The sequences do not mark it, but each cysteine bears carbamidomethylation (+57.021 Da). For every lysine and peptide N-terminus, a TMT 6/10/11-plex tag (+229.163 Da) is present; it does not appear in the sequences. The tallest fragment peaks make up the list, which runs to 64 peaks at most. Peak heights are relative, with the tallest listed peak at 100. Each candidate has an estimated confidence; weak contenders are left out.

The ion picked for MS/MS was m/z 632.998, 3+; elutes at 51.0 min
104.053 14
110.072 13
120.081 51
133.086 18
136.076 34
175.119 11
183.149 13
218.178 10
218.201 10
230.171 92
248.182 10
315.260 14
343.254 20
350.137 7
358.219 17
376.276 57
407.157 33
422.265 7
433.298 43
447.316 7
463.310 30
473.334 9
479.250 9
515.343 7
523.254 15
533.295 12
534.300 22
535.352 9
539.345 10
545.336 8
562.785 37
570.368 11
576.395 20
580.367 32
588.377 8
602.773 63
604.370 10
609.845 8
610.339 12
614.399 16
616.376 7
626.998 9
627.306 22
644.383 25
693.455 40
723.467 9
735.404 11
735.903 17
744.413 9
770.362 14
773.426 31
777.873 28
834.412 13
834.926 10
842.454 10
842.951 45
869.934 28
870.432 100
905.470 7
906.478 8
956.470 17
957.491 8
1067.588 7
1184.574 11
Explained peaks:
- y1 +K, 376.276
- y2 +G, 433.298
- y3 +F, 580.367
- y4 +I, 693.455
- y7²⁺ +MYD[Cation:Na], 562.785
- y8²⁺ +E, 627.306
- y11²⁺ +TAE, 777.873
- b1 +I, 343.254
- b3 +TA, 515.343
- b4 +E, 644.383
- b5 +E, 773.426
- a1, 315.260
- precursor-H2O³⁺, 626.998
- immonium M, 104.053
- immonium F, 120.081
- immonium Y, 136.076
- cleaved tag, 230.171
Candidate peptides: {"ITAEEMYDIFGK, carrying a sodium ion in place of a proton (+21.982 Da) at an undetermined site": "90%"}
From protein: Splicing factor 3B, subunit 6 (Sf3b6, M0R835)
Protein positions: 29-40
Measured neutral mass: 1895.972 Da

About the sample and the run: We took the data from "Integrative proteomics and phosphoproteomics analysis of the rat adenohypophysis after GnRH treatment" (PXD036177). The sample comes from Rattus norvegicus. The sample: material: adenohypophysis; multiplexed conditions: negative control and GnRH (gonadorelin) treated. The digestion used trypsin. Acquisition details: instrument Q Exactive HF, fragmentation HCD.